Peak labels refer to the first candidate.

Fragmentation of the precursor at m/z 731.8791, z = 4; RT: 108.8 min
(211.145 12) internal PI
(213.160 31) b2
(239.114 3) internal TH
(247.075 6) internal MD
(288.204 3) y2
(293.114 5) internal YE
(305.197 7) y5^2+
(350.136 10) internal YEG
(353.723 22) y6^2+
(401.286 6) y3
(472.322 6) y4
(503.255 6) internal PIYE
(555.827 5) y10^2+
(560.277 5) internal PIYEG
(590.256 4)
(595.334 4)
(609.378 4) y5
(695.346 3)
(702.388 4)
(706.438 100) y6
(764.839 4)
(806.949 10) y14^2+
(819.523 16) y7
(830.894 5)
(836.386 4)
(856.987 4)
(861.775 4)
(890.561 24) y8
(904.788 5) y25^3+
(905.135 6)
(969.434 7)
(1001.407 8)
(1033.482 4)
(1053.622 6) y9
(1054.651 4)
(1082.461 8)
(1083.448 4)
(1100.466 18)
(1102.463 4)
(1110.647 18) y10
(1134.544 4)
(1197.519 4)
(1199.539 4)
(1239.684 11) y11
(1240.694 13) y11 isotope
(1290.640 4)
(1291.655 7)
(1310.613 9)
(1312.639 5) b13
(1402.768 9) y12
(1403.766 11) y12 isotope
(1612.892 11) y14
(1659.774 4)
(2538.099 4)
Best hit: IVMDSGDGVTHTVPIYEGYALPHAILR
Match confidence: 0.99
Modifications: none
Molecular formula: C132H206N34O39S
Backbone bonds with an ion: 13 of 26
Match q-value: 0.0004
Peptide ends: one end was not made by the enzyme

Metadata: organism=Mus musculus. Protein cleavage by trypsin. Precursors were fragmented using HCD; instrument: Orbitrap Exploris 480.